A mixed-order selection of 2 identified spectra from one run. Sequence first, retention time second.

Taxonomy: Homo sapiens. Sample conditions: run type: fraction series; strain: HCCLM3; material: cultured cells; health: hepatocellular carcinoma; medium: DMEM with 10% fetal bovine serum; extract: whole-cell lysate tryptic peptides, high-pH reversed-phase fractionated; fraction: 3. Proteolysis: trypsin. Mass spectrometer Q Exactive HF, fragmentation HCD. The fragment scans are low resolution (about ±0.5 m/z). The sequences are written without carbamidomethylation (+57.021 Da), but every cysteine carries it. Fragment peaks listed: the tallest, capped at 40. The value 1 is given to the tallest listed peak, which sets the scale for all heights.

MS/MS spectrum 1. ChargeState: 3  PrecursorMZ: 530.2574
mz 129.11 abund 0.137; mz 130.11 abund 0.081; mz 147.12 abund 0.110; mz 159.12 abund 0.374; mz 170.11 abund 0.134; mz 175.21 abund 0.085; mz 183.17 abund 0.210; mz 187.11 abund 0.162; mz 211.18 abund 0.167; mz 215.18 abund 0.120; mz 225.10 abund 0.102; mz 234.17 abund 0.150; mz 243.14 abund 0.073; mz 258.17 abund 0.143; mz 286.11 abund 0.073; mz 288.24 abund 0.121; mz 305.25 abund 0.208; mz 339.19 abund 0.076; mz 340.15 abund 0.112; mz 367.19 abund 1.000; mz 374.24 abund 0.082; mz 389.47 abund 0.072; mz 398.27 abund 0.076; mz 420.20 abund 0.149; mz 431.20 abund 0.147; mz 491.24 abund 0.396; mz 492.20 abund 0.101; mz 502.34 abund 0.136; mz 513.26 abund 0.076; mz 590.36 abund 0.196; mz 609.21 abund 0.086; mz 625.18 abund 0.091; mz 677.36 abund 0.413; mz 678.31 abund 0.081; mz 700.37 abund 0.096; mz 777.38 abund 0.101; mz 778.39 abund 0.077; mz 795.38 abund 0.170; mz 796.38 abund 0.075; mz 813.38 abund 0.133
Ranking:
#1 WVSHDSTVSVADASK (99%)
Marked peaks: {"129.11": "y1-H2O", "147.12": "y1", "159.12": "Imm-W", "234.17": "y2", "258.17": "a2", "286.11": "b2", "305.25": "y3", "339.19": "y7^2", "398.27": "b7-H2O^2", "420.20": "y4", "491.24": "y5", "590.36": "y6", "609.21": "y12^2", "625.18": "b5", "677.36": "y7", "795.38": "b7-H2O", "796.38": "b7-H2O iso1", "813.38": "b7"}
tR = 27.5 min

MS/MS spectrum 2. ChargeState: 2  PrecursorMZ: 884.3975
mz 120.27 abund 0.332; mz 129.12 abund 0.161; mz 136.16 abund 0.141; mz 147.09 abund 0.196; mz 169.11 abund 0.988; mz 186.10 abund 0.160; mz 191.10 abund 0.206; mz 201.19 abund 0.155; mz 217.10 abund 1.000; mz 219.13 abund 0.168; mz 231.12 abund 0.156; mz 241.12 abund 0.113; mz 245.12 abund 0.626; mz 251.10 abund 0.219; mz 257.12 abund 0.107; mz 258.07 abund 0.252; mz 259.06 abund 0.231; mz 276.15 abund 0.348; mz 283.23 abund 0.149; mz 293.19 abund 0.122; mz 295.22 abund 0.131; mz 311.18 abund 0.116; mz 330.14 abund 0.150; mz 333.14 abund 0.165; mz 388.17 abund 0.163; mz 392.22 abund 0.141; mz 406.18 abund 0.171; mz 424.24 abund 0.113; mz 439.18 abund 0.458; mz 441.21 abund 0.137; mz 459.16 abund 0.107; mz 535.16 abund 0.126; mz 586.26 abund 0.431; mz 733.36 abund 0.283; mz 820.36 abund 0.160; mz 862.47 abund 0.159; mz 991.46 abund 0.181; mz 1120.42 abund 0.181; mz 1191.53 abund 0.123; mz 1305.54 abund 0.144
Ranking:
#1 LMFANAEEEFFYEK (99%)
Marked peaks: {"120.27": "Imm-F", "129.12": "y1-H2O", "136.16": "Imm-Y", "147.09": "y1", "217.10": "a2", "245.12": "b2", "258.07": "y2-H2O", "276.15": "y2", "392.22": "b3", "439.18": "y3", "586.26": "y4", "733.36": "y5", "862.47": "y6", "991.46": "y7", "1120.42": "y8", "1191.53": "y9", "1305.54": "y10"}
tR = 71.8 min